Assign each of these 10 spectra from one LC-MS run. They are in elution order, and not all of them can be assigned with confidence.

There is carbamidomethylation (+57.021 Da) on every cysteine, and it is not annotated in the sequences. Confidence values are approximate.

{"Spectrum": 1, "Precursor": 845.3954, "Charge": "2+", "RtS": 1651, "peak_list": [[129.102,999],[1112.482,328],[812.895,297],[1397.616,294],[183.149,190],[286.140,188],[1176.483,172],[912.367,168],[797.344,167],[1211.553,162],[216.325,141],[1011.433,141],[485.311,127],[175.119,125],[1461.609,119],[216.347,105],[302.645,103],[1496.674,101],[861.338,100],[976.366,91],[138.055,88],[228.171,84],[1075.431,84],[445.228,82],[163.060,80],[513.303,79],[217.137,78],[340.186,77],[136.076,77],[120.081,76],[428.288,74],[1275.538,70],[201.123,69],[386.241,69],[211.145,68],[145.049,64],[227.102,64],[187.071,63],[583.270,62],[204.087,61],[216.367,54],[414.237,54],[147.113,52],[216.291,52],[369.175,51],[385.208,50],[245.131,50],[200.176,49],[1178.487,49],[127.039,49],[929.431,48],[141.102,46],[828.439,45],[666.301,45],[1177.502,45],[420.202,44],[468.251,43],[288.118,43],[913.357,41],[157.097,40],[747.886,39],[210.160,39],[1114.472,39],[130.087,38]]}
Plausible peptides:
1. KVGEVTVDMM(ox)YGGMR via the M+1 peak, 50%
2. KVGEVTVDM(ox)MYGGMR via the M+1 peak, 45%
Protein: Citrate synthase (EmuJ_001028500, A0A068YK77) | Residues: 60-74
Annotation (best match): 136.076 = immonium Y, 175.119 = y1+, 200.176 = a2+, 210.160 = b2-H2O+, 211.145 = b2-NH3+, 228.171 = b2+, 286.140 = internal VGE, 385.208 = internal VGEV, 386.241 = a4+, 414.237 = b4+, 420.202 = y4+, 485.311 = a5+, 513.303 = b5+, 583.270 = y5+, 666.301 = y6-CH4SO+, 797.344 = y7-CH4SO+, 812.895 = p-CH4SO++, 828.439 = b8+, 861.338 = y7+, 912.367 = y8-CH4SO+, 976.366 = y8+, 1011.433 = y9-CH4SO+, 1075.431 = y9+, 1112.482 = y10-CH4SO+, 1176.483 = y10+, 1211.553 = y11-CH4SO+, 1275.538 = y11+, 1397.616 = y13-CH4SO+, 1461.609 = y13+, 1496.674 = b14-H2O+

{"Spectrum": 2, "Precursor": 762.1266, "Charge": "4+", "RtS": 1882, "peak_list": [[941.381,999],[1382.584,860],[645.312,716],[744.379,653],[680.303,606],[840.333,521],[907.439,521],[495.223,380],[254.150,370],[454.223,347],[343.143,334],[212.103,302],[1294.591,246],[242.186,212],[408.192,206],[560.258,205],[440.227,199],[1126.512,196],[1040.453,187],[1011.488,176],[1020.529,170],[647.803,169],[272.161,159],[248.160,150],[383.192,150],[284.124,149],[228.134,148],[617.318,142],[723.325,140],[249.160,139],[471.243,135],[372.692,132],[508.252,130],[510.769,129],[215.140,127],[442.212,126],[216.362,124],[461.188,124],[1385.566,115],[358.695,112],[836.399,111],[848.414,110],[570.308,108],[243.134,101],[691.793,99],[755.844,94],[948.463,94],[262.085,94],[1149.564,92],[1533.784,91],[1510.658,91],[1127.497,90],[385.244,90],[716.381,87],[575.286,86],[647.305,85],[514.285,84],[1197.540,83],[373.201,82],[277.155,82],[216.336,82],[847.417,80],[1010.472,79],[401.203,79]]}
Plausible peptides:
1. ALADHHVYLEGTLLKPNMVTCGQSCTK via the M+2 peak, 99%
Theoretical neutral mass: 3042.4725 Da | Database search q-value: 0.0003
Annotation: 212.103 = internal PN, 215.140 = internal TL, 242.186 = internal LK, 243.134 = internal LE, 248.160 = y2+, 249.160 = internal YL-CO, 254.150 = internal GTL-H2O, 262.085 = internal TC, 272.161 = internal GTL, 277.155 = internal YL, 343.143 = internal PNM, 372.692 = b7++, 385.244 = internal GTLL, 401.203 = internal LEGT, 408.192 = y3+, 442.212 = internal PNMV, 454.223 = b8++, 461.188 = internal ADHH, 495.223 = y4+, 508.252 = b5+, 510.769 = b9++, 575.286 = b10++, 617.318 = a6+, 645.312 = b6+, 680.303 = y6+, 691.793 = y12++, 716.381 = a7+, 744.379 = b7+, 755.844 = y13++, 840.333 = y7+, 907.439 = b8+, 941.381 = y8+, 1020.529 = b9+, 1040.453 = y9+, 1149.564 = b10+, 1382.584 = y12+, 1510.658 = y13+, 1533.784 = b14+

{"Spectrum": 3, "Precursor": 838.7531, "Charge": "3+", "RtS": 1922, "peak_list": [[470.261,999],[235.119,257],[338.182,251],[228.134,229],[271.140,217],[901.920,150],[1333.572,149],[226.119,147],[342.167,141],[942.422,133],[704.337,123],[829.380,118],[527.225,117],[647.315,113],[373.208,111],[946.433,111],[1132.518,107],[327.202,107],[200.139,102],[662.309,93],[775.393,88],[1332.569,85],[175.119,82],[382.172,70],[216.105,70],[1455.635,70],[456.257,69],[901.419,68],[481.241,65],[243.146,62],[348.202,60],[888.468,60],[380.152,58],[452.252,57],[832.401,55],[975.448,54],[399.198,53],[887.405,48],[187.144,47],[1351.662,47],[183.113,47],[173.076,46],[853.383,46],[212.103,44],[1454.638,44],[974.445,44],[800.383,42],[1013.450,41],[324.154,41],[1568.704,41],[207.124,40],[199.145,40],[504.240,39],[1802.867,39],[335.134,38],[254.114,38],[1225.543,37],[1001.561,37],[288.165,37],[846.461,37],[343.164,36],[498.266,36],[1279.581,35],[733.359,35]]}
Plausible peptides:
1. GNVQVVIPHLTESYSSSQDPPEK via the M+3 peak, 90%
Theoretical neutral mass: 2510.2289 Da | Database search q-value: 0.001 | Protein: E1 ubiquitin-activating enzyme (EmuJ_000711500, A0A068Y8K3) | Residues: 630-652
Annotation: 243.146 = a3+, 254.114 = b3-NH3+, 271.140 = b3+, 324.154 = internal PPE, 327.202 = internal VQV, 348.202 = internal IPH, 373.208 = y3+, 382.172 = b4-NH3+, 399.198 = b4+, 452.252 = y4-H2O+, 470.261 = y4+, 481.241 = b5-NH3+, 498.266 = b5+, 800.383 = y7+, 887.405 = y8+, 901.419 = y16++, 901.920 = y16++ isotope, 974.445 = y9+, 975.448 = y9+ isotope, 1454.638 = y13+, 1455.635 = y13+ isotope

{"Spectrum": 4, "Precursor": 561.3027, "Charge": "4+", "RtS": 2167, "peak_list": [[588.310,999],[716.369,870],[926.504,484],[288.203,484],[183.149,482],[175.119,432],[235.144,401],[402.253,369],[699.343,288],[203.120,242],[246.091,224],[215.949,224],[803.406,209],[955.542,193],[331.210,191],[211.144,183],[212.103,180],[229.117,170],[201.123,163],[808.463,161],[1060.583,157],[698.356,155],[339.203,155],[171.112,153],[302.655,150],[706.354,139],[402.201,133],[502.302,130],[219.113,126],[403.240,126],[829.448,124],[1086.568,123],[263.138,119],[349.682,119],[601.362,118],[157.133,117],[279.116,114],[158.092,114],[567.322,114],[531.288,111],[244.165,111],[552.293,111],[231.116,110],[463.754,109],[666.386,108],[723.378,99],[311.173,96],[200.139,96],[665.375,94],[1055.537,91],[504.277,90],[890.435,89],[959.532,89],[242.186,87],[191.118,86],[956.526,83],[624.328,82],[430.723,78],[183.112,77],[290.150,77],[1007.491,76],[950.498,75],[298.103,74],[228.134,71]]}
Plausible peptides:
1. LKNPNVAAFMVEPIQGEAGVR via the M+2 peak, 99%
Theoretical neutral mass: 2239.1783 Da | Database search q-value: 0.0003 | Protein: Ornithine aminotransferase (EmuJ_001032200, U6I0U1) | Residues: 191-211
Annotation: 158.092 = y1-NH3+, 171.112 = internal VA, 175.119 = y1+, 183.149 = internal PI-CO, 191.118 = internal AF-CO, 201.123 = internal VE-CO, 203.120 = internal MV-CO, 211.144 = internal PI, 212.103 = internal NP, 219.113 = internal AF, 228.134 = internal AGV, 229.117 = internal VE, 231.116 = internal MV, 242.186 = b2+, 279.116 = internal FM, 290.150 = internal AAF, 311.173 = internal PNV, 331.210 = y3+, 339.203 = b3-NH3+, 349.682 = y7-H2O++, 402.253 = y4+, 463.754 = y9++, 531.288 = y5+, 567.322 = b5+, 588.310 = y6+, 666.386 = b6+, 698.356 = y7-H2O+, 699.343 = y7-NH3+, 716.369 = y7+, 808.463 = b8+, 829.448 = y8+, 926.504 = y9+, 955.542 = b9+, 1055.537 = y10+, 1086.568 = b10+

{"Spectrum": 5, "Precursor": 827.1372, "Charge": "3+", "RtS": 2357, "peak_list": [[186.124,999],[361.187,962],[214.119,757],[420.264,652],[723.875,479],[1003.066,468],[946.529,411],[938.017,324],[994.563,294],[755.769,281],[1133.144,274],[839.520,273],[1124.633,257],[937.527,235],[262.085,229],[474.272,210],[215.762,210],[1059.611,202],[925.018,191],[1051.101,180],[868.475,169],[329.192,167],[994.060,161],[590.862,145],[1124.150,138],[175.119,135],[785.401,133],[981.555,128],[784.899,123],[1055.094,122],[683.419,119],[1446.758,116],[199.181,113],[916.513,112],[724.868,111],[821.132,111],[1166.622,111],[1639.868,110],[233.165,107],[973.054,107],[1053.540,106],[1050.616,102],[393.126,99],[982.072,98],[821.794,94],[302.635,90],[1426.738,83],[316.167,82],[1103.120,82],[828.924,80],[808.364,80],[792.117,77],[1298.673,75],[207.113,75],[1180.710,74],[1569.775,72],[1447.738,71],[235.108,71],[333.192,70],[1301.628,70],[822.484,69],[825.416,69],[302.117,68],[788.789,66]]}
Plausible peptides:
1. NVFIIGATNRPDIIDGAILRPGR via the M+1 peak, 90%
Theoretical neutral mass: 2477.3867 Da | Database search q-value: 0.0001 | Protein: vesicle-fusing ATPase (EmuJ_000471600, A0A068XZ47) | Residues: 609-631
Annotation: 175.119 = y1+, 186.124 = a2+, 214.119 = b2+, 329.192 = y3+, 333.192 = a3+, 361.187 = b3+, 420.264 = y8++, 474.272 = b4+, 590.862 = y11++, 755.769 = y21+++, 788.789 = y22+++, 821.132 = p-NH3+++, 822.484 = y8-NH3+, 839.520 = y8+, 937.527 = y9-NH3+, 938.017 = y18-NH3++, 946.529 = y18++, 994.060 = y19-H2O++, 994.563 = y19-NH3++, 1003.066 = y19++, 1050.616 = y10-NH3+, 1051.101 = y20-NH3++, 1059.611 = y20++, 1124.633 = y21-NH3++, 1133.144 = y21++, 1166.622 = b11-NH3+, 1180.710 = y11+, 1298.673 = b12+, 1639.868 = b15+

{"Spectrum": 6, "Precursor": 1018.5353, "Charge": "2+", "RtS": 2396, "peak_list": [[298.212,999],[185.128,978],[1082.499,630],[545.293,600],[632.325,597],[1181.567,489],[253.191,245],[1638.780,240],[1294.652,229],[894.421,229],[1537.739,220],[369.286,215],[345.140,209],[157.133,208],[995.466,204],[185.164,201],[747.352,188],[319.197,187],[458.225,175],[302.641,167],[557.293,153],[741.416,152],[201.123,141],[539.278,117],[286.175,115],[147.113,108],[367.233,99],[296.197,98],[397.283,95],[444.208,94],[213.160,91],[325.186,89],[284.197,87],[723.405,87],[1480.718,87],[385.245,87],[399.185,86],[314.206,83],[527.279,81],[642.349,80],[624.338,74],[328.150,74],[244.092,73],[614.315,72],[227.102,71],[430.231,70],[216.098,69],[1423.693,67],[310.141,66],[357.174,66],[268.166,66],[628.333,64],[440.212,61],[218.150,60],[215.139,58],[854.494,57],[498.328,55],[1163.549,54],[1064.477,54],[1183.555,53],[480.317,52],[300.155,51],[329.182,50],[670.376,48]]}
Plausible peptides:
1. LALVTGGEIVSTFDSPETAK via the M+1 peak, 99%
Theoretical neutral mass: 2034.0521 Da | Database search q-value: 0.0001 | Protein: T-complex protein 1 subunit beta (EmuJ_000702700, A0A068Y3Z8) | Residues: 404-423
Annotation: 147.113 = y1+, 157.133 = a2+, 185.128 = b2+, 185.164 = internal LV-CO, 201.123 = y2-NH3+, 213.160 = internal LV, 216.098 = internal TGG, 218.150 = y2+, 227.102 = internal PE, 244.092 = internal GGE, 284.197 = internal ALV, 296.197 = internal LVT-H2O, 298.212 = b3+, 300.155 = internal GEI, 310.141 = internal PET-H2O, 314.206 = internal LVT, 319.197 = y3+, 328.150 = internal PET, 345.140 = internal TGGE, 357.174 = internal GGEI, 369.286 = a4+, 385.245 = internal ALVT, 397.283 = b4+, 399.185 = internal PETA, 430.231 = y4-H2O+, 480.317 = b5-H2O+, 498.328 = b5+, 527.279 = y5-H2O+, 545.293 = y5+, 614.315 = y6-H2O+, 632.325 = y6+, 723.405 = b8-H2O+, 741.416 = b8+, 747.352 = y7+, 854.494 = b9+, 894.421 = y8+, 995.466 = y9+, 1082.499 = y10+, 1163.549 = y11-H2O+, 1181.567 = y11+, 1294.652 = y12+, 1423.693 = y13+, 1480.718 = y14+, 1537.739 = y15+, 1638.780 = y16+

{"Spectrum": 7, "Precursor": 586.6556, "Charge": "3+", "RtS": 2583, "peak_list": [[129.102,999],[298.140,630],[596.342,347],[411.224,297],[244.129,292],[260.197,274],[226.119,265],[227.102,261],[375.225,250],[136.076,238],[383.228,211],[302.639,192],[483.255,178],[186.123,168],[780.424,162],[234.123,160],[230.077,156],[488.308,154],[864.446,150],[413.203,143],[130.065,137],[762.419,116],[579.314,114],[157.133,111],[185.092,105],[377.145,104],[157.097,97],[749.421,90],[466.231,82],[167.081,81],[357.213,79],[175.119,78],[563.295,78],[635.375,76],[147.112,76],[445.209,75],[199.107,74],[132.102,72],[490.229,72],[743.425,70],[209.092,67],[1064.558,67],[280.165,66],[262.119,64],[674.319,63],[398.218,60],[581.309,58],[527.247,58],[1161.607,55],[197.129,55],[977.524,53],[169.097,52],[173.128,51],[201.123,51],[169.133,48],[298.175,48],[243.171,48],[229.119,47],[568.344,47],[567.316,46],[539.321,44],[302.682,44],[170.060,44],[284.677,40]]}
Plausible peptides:
1. GKPEAIPSLDNFIDKL via the M+1 peak, 99%
Theoretical neutral mass: 1755.9407 Da | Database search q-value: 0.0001 | Protein: Elongation factor 2 (EmuJ_000865300, A0A068Y960) | Residues: 835-850
Annotation: 132.102 = y1+, 169.097 = b2-NH3+, 186.123 = b2+, 243.171 = y2-NH3+, 260.197 = y2+, 280.165 = internal IPS-H2O, 298.140 = internal PEA, 298.175 = internal IPS, 357.213 = y3-H2O+, 375.225 = y3+, 377.145 = internal DNF, 411.224 = internal PEAI, 413.203 = internal PSLD, 466.231 = b5-NH3+, 483.255 = b5+, 488.308 = y4+, 490.229 = internal LDNF, 527.247 = internal PSLDN, 567.316 = y15+++, 568.344 = a6+, 579.314 = b6-NH3+, 581.309 = y10++, 596.342 = b6+, 635.375 = y5+, 749.421 = y6+, 762.419 = b8-H2O+, 780.424 = b8+, 864.446 = y7+, 977.524 = y8+, 1064.558 = y9+, 1161.607 = y10+

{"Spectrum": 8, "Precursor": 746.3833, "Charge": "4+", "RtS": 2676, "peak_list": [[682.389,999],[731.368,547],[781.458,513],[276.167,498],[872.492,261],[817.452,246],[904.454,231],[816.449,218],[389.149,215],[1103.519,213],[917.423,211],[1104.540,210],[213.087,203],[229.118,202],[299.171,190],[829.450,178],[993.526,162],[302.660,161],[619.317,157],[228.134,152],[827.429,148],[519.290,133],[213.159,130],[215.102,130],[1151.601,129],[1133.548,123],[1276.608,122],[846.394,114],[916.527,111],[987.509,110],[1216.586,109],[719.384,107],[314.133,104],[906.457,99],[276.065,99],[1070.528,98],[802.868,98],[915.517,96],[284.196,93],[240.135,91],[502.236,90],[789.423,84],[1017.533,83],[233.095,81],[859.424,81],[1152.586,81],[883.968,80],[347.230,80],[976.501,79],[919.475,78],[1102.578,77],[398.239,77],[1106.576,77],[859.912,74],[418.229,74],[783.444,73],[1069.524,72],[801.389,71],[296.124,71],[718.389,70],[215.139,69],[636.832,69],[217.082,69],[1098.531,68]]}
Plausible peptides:
1. VLRPTDVPDTGLLCDILWADPDKDTR via the M+1 peak, 99%
Theoretical neutral mass: 2980.4964 Da | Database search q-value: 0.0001 | Protein: Serine/threonine-protein phosphatase (EmuJ_000522800, A0A068Y706) | Residues: 189-214
Annotation: 213.087 = internal PD, 213.159 = b2+, 215.102 = internal DV, 217.082 = internal TD, 229.118 = internal DI, 276.065 = internal CD, 276.167 = y2+, 284.196 = internal GLL, 296.124 = internal PTD-H2O, 314.133 = internal PTD, 389.149 = internal LCD, 502.236 = internal LLCD, 519.290 = y4+, 682.389 = b6+, 731.368 = y6+, 781.458 = b7+, 802.868 = y13++, 846.394 = y7+, 859.424 = y14++, 917.423 = y8+, 976.501 = b9-NH3+, 993.526 = b9+, 1103.519 = y9+, 1151.601 = b11+, 1216.586 = y10+

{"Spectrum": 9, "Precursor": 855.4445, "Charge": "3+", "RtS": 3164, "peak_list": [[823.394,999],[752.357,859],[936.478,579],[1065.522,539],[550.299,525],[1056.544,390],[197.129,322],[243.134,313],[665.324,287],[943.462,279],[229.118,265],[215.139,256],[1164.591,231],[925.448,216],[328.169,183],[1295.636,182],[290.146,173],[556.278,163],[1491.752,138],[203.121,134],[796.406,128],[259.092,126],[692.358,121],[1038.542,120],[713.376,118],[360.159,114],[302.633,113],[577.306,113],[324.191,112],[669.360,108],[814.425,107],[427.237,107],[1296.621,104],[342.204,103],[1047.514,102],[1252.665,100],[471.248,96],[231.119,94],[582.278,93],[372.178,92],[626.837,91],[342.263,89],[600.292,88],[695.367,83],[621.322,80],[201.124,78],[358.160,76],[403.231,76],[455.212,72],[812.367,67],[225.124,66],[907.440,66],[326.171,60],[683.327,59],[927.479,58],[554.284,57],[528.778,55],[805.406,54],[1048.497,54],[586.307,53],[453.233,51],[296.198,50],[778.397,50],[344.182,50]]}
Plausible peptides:
1. ELVEELTELPVM(ox)VELASDFLDR via the M+1 peak, 90%
Theoretical neutral mass: 2562.2775 Da | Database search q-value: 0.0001 | Protein: glutamine--fructose-6-phosphate transaminase (isomerizing) (EmuJ_000097800, A0A087VYF2) | Residues: 411-432
Annotation: 197.129 = internal PV, 201.124 = internal VE-CO, 215.139 = a2+, 225.124 = b2-H2O+, 229.118 = internal VE, 243.134 = b2+, 259.092 = internal EE, 290.146 = y2+, 324.191 = b3-H2O+, 326.171 = internal ELT-H2O, 342.204 = b3+, 344.182 = internal ELT, 358.160 = internal VEE, 372.178 = internal EEL, 403.231 = y3+, 453.233 = b4-H2O+, 471.248 = b4+, 550.299 = y4+, 582.278 = b5-H2O+, 600.292 = b5+, 665.324 = y5+, 695.367 = b6-H2O+, 713.376 = b6+, 752.357 = y6+, 796.406 = b7-H2O+, 814.425 = b7+, 823.394 = y7+, 925.448 = b8-H2O+, 936.478 = y8+, 943.462 = b8+, 1038.542 = b9-H2O+, 1047.514 = y9-H2O+, 1048.497 = y9-NH3+, 1056.544 = b9+, 1065.522 = y9+, 1164.591 = y10+, 1252.665 = b11+

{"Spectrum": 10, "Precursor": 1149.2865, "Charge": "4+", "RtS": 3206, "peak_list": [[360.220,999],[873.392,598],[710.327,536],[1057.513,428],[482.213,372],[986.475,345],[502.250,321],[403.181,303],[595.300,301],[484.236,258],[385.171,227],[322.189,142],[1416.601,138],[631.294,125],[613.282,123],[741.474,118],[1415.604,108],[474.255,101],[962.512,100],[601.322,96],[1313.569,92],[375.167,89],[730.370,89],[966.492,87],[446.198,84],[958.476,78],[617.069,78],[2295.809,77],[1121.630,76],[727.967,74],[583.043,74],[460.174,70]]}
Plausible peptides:
1. VSDTVVEPYNATLSIHQLVENTDETFCIDN(deam)EALYDICFR via the M+2 peak, 55%
2. VSDTVVEPYN(deam)ATLSIHQLVENTDETFCIDNEALYDICFR via the M+2 peak, 10%
3. VSDTVVEPYNATLSIHQLVEN(deam)TDETFCIDNEALYDICFR via the M+2 peak, 10%
4. VSDTVVEPYNATLSIHQLVENTDETFCIDNEALYDICFR via the M+3 peak, 10%
Annotation (best match): 322.189 = y2+, 375.167 = internal PYN, 385.171 = b4-H2O+, 403.181 = b4+, 474.255 = a5+, 482.213 = y3+, 484.236 = b5-H2O+, 502.250 = b5+, 595.300 = y4+, 601.322 = b6+, 710.327 = y5+, 730.370 = b7+, 873.392 = y6+, 986.475 = y7+, 1057.513 = y8+, 1416.601 = y11+

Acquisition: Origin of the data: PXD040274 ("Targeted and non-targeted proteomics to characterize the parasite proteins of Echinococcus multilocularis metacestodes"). organism=Echinococcus multilocularis. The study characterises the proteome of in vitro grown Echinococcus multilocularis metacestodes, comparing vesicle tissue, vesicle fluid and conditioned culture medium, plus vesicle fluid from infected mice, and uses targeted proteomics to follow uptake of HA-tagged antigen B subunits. Vesicle tissue lysed in 8 M urea, reduced, alkylated, short SDS-PAGE, lane cut into five slices, in-gel trypsin digestion; nanoLC C18 40-min gradient on Q Exactive, data-dependent top-10 label-free acquisition. Sample conditions: material: metacestode vesicle tissue; method: nanoLC C18, Q Exactive, data-dependent label-free. The protease used was trypsin. MS2 fragmentation method: HCD.